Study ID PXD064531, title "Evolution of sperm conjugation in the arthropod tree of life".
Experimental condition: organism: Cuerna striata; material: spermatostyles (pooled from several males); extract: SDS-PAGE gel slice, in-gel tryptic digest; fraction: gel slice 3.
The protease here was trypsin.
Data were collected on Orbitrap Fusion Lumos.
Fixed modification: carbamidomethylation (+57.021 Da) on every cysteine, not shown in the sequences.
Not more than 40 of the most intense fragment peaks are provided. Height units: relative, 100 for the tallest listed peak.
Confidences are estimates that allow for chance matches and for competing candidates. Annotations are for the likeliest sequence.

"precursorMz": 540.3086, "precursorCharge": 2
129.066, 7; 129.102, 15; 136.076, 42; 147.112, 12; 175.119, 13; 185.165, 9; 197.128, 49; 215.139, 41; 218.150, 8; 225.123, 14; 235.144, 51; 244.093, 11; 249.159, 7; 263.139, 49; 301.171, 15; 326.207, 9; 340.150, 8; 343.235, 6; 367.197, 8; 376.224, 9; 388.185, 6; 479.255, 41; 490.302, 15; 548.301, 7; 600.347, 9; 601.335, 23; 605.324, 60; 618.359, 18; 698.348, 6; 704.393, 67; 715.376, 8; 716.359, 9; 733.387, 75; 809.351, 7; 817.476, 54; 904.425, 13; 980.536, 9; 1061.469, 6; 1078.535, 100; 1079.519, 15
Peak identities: y(1)+ +K 147.11, y(2)+ +A 218.15, y(6)+ 548.30, y(7)+ +G 605.32, y(8)+ +V 704.39, y(9)+ +I 817.48, y(10)+ +Y 980.54, b(2)+ +VY 263.14, b(3)+ +I 376.22, y(1)-H2O+ 129.10, b(6)-H2O+ 601.34, a(2)+ 235.14, imm Y 136.08
Candidate sequences:
1) VYIVGSSGVAK, 99%
PTMs: none
Formula: C49H82N12O15
Monoisotopic mass: 1078.6023 Da
Error: +0.4 ppm
Backbone bonds with an ion: 7 of 10
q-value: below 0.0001
Order taken from the database: S6-V9